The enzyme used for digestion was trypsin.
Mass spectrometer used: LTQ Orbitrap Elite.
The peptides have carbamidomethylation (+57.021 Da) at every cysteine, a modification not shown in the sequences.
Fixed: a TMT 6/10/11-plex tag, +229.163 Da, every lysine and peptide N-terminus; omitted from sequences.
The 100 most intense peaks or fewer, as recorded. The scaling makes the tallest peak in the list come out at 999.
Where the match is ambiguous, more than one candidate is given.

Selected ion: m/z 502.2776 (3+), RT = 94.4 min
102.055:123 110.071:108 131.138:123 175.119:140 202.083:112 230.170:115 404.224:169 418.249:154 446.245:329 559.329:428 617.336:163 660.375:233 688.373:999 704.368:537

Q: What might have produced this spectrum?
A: DTLEISNVQTR (prob. 0.99)

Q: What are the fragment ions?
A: 688.373 b4 | 704.368 y6 | 559.329 b3 | 446.245 b2 | 660.375 a4 | 404.224 y3 | 617.336 y5 | 418.249 a2 | 175.119 y1 | 102.055 immonium E | 131.138 reporter | 230.170 tag ion | 202.083 SN internal

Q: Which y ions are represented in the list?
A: y1, y3, y5 and y6.